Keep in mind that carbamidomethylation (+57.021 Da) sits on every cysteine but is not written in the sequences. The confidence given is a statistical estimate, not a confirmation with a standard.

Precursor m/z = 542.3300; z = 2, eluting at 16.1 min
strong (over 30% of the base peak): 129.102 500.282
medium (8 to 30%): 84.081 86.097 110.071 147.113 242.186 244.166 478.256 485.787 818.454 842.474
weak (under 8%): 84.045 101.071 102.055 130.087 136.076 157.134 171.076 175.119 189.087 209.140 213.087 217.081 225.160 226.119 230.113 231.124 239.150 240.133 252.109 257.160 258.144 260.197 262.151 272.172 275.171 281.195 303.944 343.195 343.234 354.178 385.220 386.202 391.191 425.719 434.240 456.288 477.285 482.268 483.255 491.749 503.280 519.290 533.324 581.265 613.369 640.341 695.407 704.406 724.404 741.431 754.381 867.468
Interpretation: LKTQLPQQK [secure]
Molecular formula: C48H86N14O14
Calculated monoisotopic mass: 1082.6448 Da
Error: +0.6 ppm
Intensity explained: 64%
Bonds covered: 7 of 8
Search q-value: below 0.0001
Peak assignments: 129.102: y1-H2O, 500.282: y4, 842.474: y7, 84.081: imm(K-NH3), 242.186: b2, 86.097: imm(L/I), 147.113: y1, 485.787: y8++, 130.087: y1-NH3, 613.369: y5, 258.144: y2-NH3, 354.178: internal-PQQ, 275.171: y2, 101.071: imm(Q), 343.234: b3, 483.255: y4-NH3, 84.045: imm(Q-NH3), 533.324: parent-H2O++, 741.431: y6, 386.202: y3-NH3, 257.160: y2-H2O, 343.195: internal-TQL, 724.404: y6-NH3, 225.160: b2-NH3, 385.220: y3-H2O
Apparently also in the isolation window: TDLNHENLK, 2+, precursor 542.27. Ions: 217.081: b2, 260.197: y2, 503.280: y4, 581.265: b5, 640.341: y5, 754.381: y6, 867.468: y7

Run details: The sample was sourced from Mus musculus. Peptides were produced with trypsin as the protease. Spectra from Q Exactive HF, fragmentation method HCD.